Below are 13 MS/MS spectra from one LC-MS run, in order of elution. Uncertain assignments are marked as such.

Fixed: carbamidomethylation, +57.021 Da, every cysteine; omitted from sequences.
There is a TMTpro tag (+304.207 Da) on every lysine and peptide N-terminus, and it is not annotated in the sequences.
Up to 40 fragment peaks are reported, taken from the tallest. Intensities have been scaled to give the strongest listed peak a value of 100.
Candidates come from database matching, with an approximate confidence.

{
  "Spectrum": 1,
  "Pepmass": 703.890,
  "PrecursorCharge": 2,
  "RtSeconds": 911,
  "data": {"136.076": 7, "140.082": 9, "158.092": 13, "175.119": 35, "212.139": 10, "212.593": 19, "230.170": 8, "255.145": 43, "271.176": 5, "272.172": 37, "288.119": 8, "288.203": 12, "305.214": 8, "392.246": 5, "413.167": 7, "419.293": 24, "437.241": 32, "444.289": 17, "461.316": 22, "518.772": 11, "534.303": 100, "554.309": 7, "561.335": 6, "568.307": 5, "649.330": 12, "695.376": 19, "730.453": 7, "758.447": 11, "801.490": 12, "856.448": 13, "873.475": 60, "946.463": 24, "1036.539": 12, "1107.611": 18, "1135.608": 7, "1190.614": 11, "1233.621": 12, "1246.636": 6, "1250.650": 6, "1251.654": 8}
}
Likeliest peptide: RPAEDYVPR
Confidence: near certain, 99%
Calculated monoisotopic mass: 1405.7639 Da
Neutral mass: 1405.765 Da
Order taken from the database: P2-E4
Ions assigned: 136.076 Y immonium | 158.092 y1-NH3 | 175.119 y1 | 255.145 y2-NH3 | 272.172 y2 | 305.214 whole tag | 413.167 internal-PAED | 437.241 b5²⁺ | 461.316 b1 | 518.772 b6²⁺ | 534.303 y4 | 568.307 b7²⁺ | 649.330 y5 | 695.376 precursor-NH3²⁺ | 730.453 a4 | 758.447 b4 | 856.448 b5-NH3 | 873.475 b5 | 946.463 y8 | 1036.539 b6 | 1107.611 a7 | 1135.608 b7

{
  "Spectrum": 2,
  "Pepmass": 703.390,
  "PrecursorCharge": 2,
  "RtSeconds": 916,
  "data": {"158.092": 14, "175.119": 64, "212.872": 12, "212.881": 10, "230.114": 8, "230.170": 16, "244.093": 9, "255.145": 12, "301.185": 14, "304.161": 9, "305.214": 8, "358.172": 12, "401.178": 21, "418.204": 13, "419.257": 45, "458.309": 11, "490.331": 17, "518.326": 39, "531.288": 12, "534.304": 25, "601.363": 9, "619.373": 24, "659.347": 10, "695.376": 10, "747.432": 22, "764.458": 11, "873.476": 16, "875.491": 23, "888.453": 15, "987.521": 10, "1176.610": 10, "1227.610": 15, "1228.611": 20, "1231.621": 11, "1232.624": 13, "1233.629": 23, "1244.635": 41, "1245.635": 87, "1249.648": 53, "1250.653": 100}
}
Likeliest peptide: NVTQQINER
Confidence: near certain, 99%
Calculated monoisotopic mass: 1404.7646 Da
Neutral mass: 1404.765 Da
Order taken from the database: none
Ions assigned: 158.092 y1-NH3 | 175.119 y1 | 304.161 y2 | 305.214 whole tag | 358.172 internal-TQQ | 401.178 y3-NH3 | 418.204 y3 | 419.257 b1 | 490.331 a2 | 518.326 b2 | 531.288 y4 | 601.363 b3-H2O | 619.373 b3 | 659.347 y5 | 747.432 b4 | 875.491 b5 | 888.453 y7 | 987.521 y8

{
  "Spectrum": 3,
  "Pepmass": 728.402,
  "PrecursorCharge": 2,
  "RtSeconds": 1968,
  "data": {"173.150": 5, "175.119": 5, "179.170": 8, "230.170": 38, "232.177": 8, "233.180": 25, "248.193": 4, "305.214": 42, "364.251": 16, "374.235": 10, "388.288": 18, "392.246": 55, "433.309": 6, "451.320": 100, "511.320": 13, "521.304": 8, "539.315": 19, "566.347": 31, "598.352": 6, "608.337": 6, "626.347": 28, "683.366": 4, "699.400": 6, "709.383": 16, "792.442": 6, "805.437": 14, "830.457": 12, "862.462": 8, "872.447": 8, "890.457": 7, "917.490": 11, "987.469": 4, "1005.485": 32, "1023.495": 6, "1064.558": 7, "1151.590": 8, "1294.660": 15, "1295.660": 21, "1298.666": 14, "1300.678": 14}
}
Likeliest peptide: SFSTYDK
Confidence: very likely, 95%
Calculated monoisotopic mass: 1454.7902 Da
Neutral mass: 1454.789 Da
Order taken from the database: T4-Y5
Ions assigned: 305.214 whole tag | 364.251 a1 | 392.246 b1 | 433.309 y1-H2O | 451.320 y1 | 511.320 a2 | 521.304 b2-H2O | 539.315 b2 | 566.347 y2 | 598.352 a3 | 608.337 b3-H2O | 626.347 b3 | 709.383 b4-H2O | 830.457 y4 | 862.462 a5 | 872.447 b5-H2O | 890.457 b5 | 917.490 y5 | 987.469 b6-H2O | 1005.485 b6 | 1064.558 y6

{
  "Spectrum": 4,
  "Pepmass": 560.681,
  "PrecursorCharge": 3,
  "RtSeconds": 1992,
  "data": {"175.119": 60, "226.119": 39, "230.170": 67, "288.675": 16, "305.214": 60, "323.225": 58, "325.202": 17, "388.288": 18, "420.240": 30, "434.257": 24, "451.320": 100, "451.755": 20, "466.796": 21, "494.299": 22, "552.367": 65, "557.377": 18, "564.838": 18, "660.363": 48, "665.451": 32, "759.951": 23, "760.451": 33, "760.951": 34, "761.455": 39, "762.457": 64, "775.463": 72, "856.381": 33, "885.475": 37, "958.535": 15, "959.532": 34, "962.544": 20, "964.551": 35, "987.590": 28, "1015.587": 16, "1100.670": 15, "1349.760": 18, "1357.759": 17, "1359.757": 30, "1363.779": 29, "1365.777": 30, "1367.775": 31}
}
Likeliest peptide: DRTPQILTK
Confidence: near certain, 99%
Calculated monoisotopic mass: 1679.0227 Da
Neutral mass: 1679.021 Da
Order taken from the database: T3-Q5
Ions assigned: 288.675 b2²⁺ | 305.214 whole tag | 420.240 b1 | 451.320 y1 | 451.755 b5²⁺ | 552.367 y2 | 564.838 b7²⁺ | 660.363 b3-NH3 | 665.451 y3 | 885.475 b5-NH3 | 987.590 a6 | 1015.587 b6

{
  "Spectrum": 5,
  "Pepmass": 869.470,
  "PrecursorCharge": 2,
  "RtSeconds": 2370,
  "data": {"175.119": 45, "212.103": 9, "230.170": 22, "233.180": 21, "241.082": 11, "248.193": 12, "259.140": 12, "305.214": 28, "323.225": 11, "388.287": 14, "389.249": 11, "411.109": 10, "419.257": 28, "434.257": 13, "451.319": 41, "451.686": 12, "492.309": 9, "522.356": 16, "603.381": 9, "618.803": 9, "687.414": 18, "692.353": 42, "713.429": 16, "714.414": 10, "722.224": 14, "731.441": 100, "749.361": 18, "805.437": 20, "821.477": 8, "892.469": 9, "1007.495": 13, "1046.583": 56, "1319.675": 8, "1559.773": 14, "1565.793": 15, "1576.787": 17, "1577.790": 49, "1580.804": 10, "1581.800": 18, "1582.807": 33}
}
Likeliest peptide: NTGDLSDQTLITR
Confidence: near certain, 99%
Calculated monoisotopic mass: 1736.9229 Da
Neutral mass: 1736.925 Da
Order taken from the database: T2-D4, T9-L10, I11-T12
Ions assigned: 175.119 y1 | 259.140 y2-NH3 | 305.214 whole tag | 389.249 y3 | 419.257 b1 | 492.309 a2 | 603.381 y5 | 692.353 b4 | 713.429 y6-H2O | 714.414 y6-NH3 | 731.441 y6 | 805.437 b5 | 892.469 b6 | 1007.495 b7 | 1046.583 y9 | 1319.675 y12

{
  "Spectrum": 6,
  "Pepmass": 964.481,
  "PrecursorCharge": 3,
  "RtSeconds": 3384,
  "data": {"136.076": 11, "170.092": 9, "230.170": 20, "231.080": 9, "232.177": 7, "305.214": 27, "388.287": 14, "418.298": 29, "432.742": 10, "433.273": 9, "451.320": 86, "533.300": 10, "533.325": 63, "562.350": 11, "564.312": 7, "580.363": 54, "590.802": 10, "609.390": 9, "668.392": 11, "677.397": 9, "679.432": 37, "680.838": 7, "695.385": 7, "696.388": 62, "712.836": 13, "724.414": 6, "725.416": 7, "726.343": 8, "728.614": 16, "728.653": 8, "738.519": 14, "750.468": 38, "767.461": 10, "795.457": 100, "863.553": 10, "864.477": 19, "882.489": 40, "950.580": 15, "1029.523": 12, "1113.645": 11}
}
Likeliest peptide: LDYVSM[Oxidation]M[Oxidation]CNEQAYSLAVEK
Confidence: very likely, 90%
Calculated monoisotopic mass: 2890.4048 Da
Neutral mass: 2890.421 Da
Order taken from the database: M7-A12
Ions assigned: 136.076 Y immonium | 305.214 whole tag | 418.298 b1 | 451.320 y1 | 533.325 b2 | 562.350 y2-H2O | 580.363 y2 | 668.392 a3 | 679.432 y3 | 696.388 b3 | 750.468 y4 | 767.461 a4 | 795.457 b4 | 863.553 y5 | 864.477 b5-H2O | 882.489 b5 | 950.580 y6 | 1029.523 b6 | 1113.645 y7

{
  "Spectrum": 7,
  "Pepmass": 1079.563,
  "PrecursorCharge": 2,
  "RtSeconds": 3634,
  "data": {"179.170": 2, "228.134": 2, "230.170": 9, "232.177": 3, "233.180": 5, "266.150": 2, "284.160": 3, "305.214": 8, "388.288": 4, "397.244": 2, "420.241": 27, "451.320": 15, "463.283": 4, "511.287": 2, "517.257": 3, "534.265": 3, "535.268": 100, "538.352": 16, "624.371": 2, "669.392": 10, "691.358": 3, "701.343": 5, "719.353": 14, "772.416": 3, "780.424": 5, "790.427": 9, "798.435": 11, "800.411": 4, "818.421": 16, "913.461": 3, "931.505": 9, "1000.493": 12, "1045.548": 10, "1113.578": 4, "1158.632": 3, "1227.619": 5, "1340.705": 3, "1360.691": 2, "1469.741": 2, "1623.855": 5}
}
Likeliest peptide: DDPSVINISDEMSK
Confidence: near certain, 99%
Calculated monoisotopic mass: 2157.1120 Da
Neutral mass: 2157.111 Da
Order taken from the database: P3-S4
Ions assigned: 228.134 internal-IN | 266.150 internal-PSV-H2O | 284.160 internal-PSV | 305.214 whole tag | 397.244 internal-PSVI | 420.241 b1 | 451.320 y1 | 511.287 internal-PSVIN | 517.257 b2-H2O | 535.268 b2 | 538.352 y2 | 624.371 internal-PSVINI | 669.392 y3 | 691.358 a4 | 701.343 b4-H2O | 719.353 b4 | 780.424 y4-H2O | 790.427 a5 | 798.435 y4 | 800.411 b5-H2O | 818.421 b5 | 913.461 y5 | 931.505 b6 | 1000.493 y6 | 1045.548 b7 | 1113.578 y7 | 1158.632 b8 | 1227.619 y8 | 1340.705 y9 | 1360.691 b10 | 1623.855 y12

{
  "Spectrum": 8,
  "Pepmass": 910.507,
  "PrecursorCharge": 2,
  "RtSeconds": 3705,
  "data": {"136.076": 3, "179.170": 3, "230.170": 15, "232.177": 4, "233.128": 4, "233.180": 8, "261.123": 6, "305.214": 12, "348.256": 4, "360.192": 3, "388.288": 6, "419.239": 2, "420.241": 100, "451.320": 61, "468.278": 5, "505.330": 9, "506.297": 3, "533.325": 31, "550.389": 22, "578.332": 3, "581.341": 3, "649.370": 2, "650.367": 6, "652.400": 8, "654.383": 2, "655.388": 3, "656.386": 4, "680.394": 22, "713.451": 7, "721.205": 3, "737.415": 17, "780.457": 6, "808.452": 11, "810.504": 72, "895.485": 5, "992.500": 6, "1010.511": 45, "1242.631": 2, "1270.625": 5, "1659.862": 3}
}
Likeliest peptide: DIFGASDPYVK
Confidence: near certain, 99%
Calculated monoisotopic mass: 1819.0013 Da
Neutral mass: 1818.999 Da
Order taken from the database: none
Ions assigned: 136.076 Y immonium | 233.128 internal-PY-CO | 261.123 internal-PY | 305.214 whole tag | 360.192 internal-PYV | 420.241 b1 | 451.320 y1 | 505.330 a2 | 533.325 b2 | 550.389 y2 | 652.400 a3 | 680.394 b3 | 713.451 y3 | 737.415 b4 | 780.457 a5 | 808.452 b5 | 810.504 y4 | 895.485 b6 | 992.500 b7-H2O | 1010.511 b7 | 1242.631 a9 | 1270.625 b9

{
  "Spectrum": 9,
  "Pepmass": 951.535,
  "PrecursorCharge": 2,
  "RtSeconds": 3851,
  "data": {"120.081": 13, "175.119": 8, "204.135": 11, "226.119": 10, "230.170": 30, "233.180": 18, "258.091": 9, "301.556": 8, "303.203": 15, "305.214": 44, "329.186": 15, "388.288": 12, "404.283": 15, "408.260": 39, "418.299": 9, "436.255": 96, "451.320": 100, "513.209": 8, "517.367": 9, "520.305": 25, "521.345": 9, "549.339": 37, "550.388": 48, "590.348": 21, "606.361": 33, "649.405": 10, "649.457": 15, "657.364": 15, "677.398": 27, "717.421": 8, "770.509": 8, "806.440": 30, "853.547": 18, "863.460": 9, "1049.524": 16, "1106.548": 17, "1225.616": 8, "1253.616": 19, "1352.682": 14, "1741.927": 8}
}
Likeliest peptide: MLGAEGGEGFVVK
Confidence: near certain, 99%
Calculated monoisotopic mass: 1901.0578 Da
Neutral mass: 1901.055 Da
Order taken from the database: G7-E8
Ions assigned: 120.081 F immonium | 305.214 whole tag | 408.260 a1 | 436.255 b1 | 451.320 y1 | 520.305 y7²⁺ | 521.345 a2 | 549.339 b2 | 550.388 y2 | 606.361 b3 | 649.405 a4 | 649.457 y3 | 677.398 b4 | 806.440 b5 | 853.547 y5 | 863.460 b6 | 1049.524 b8 | 1106.548 b9 | 1225.616 a10 | 1253.616 b10 | 1352.682 b11

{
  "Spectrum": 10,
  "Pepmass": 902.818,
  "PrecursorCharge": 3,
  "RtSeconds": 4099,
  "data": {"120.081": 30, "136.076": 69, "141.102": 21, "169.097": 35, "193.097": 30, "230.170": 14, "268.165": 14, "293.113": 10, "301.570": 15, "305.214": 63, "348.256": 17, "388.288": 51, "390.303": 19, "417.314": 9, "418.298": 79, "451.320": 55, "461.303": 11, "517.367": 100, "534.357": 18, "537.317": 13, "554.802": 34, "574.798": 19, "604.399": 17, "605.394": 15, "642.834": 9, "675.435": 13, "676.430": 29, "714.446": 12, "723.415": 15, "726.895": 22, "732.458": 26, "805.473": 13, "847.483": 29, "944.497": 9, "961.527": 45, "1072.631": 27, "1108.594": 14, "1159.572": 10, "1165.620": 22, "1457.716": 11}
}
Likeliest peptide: LVSQDNFGYELPAVEAAM[Oxidation]K
Confidence: near certain, 99%
Calculated monoisotopic mass: 2705.4231 Da
Neutral mass: 2705.432 Da
Order taken from the database: Y9-E10, L11-M18
Ions assigned: 120.081 F immonium | 136.076 Y immonium | 141.102 internal-PA-CO | 169.097 internal-PA | 268.165 internal-PAV | 293.113 internal-YE | 305.214 whole tag | 390.303 a1 | 418.298 b1 | 451.320 y1 | 517.367 b2 | 534.357 y2-CH4SO | 604.399 b3 | 605.394 y3-CH4SO | 676.430 y4-CH4SO | 714.446 b4-H2O | 732.458 b4 | 805.473 y5-CH4SO | 847.483 b5 | 944.497 b6-NH3 | 961.527 b6 | 1072.631 y8-CH4SO | 1108.594 b7 | 1165.620 b8 | 1457.716 b10

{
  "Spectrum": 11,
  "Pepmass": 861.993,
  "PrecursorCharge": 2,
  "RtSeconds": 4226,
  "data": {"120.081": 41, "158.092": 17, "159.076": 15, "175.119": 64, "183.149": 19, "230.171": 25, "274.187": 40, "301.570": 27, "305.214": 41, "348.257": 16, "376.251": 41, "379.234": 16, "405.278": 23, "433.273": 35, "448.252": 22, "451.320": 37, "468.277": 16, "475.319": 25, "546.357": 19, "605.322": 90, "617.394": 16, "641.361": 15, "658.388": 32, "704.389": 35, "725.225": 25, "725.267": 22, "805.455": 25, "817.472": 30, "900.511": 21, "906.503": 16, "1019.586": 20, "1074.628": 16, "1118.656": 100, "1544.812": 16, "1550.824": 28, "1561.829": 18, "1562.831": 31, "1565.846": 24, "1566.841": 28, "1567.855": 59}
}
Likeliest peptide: QGDVLTFPISVSR
Confidence: near certain, 99%
Calculated monoisotopic mass: 1721.9637 Da
Neutral mass: 1721.971 Da
Order taken from the database: G2-D3, P8-I9, S10-S12
Ions assigned: 120.081 F immonium | 158.092 y1-NH3 | 175.119 y1 | 305.214 whole tag | 405.278 a1 | 433.273 b1 | 448.252 y4 | 605.322 b3 | 641.361 y6-NH3 | 658.388 y6 | 704.389 b4 | 805.455 y7 | 817.472 b5 | 900.511 b6-H2O | 906.503 y8 | 1019.586 y9 | 1118.656 y10

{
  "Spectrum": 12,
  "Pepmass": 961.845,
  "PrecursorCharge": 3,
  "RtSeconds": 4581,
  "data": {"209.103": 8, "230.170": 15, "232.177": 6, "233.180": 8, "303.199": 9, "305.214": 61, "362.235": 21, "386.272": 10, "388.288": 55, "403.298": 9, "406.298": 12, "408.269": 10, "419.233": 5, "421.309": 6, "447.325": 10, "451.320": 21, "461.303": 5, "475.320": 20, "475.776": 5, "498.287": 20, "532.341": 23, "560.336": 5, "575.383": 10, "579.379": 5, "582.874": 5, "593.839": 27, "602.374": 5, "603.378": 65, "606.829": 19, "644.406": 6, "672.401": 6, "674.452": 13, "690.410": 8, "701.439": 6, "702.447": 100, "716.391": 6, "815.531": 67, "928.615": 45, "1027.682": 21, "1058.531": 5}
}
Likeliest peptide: VANLLLCMYAEETVGFGM[Oxidation]LK
Confidence: likely, 65%
Lower-ranked matches: VANLLLCM[Oxidation]YAEETVGFGMLK, long shot, 25%
Neutral mass: 2882.513 Da
Ions assigned (best match): 305.214 whole tag | 447.325 a2 | 451.320 y1 | 475.320 b2 | 674.452 a4 | 702.447 b4 | 815.531 b5 | 928.615 b6

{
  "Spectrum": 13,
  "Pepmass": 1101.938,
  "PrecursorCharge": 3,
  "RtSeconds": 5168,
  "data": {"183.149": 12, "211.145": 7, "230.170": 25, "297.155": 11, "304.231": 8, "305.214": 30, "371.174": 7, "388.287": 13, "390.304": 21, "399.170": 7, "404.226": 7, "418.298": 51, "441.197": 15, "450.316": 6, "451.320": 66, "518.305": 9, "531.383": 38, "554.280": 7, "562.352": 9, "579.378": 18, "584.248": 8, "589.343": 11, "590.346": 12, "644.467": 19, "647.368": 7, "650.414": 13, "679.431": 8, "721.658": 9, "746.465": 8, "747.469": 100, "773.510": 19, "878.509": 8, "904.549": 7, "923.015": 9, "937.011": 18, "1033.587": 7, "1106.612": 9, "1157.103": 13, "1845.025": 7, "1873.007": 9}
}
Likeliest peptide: LLIEMEQRLEQGQPIDDLMPAQK
Confidence: near certain, 99%
Calculated monoisotopic mass: 3302.7864 Da
Neutral mass: 3302.792 Da
Order taken from the database: Q7-Q13, P14-D16
Ions assigned: 183.149 internal-PI-CO | 211.145 internal-PI | 297.155 internal-PAQ | 305.214 whole tag | 390.304 a1 | 418.298 b1 | 441.197 internal-PIDD | 451.320 y1 | 531.383 b2 | 554.280 internal-PIDDL | 562.352 y2-NH3 | 579.378 y2 | 644.467 b3 | 650.414 y3 | 747.469 y4 | 773.510 b4 | 878.509 y5 | 904.549 b5 | 937.011 b13²⁺ | 1033.587 b6 | 1106.612 y7 | 1157.103 b17²⁺ | 1845.025 a13 | 1873.007 b13

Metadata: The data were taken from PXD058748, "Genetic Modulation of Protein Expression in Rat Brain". Sampled organism(s): Rattus norvegicus. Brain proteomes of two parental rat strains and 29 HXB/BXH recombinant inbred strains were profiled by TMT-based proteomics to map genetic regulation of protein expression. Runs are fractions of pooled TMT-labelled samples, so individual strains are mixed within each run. Experimental condition: material: whole brain. Digestion protease: trypsin. Spectra were acquired by HCD fragmentation; the instrument was Orbitrap Fusion.